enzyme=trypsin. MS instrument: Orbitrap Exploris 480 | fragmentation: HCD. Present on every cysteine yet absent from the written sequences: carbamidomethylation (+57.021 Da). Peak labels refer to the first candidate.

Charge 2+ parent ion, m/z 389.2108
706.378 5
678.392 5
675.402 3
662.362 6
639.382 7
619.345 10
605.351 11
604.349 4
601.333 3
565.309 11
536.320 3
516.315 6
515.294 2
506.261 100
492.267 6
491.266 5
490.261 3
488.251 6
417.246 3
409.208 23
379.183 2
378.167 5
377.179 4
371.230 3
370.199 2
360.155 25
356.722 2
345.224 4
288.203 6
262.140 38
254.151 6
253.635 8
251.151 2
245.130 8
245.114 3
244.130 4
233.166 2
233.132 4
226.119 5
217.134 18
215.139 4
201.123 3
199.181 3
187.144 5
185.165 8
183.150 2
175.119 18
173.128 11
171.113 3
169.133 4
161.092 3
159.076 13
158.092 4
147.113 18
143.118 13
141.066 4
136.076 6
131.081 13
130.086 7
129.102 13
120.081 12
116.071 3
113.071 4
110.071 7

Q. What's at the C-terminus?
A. K (lysine).

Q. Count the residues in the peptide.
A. The peptide is 7 residues long.

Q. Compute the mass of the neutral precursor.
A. 776.407 Da, found by subtracting 1.00728 from the m/z and multiplying the difference by 2.

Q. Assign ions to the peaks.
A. 120.081 [immonium F], 129.102 [y1-H2O], 130.086 [y1-NH3], 131.081 [a2], 141.066 [b2-H2O], 147.113 [y1], 159.076 [b2], 173.128 [SI-CO internal], 201.123 [SI internal], 217.134 [PF-CO internal], 244.130 [y2-H2O], 245.114 [y2-NH3], 245.130 [PF internal], 253.635 [y4++], 254.151 [b3-H2O], 262.140 [y2], 360.155 [PFD internal], 409.208 [y3], 488.251 [y4-H2O], 506.261 [y4], 601.333 [y5-H2O], 619.345 [y5], 706.378 [y6]

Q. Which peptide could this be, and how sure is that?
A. ASIPFDK
Conf.: 99%

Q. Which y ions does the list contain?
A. y1, y2, y3, y4, y5 and y6.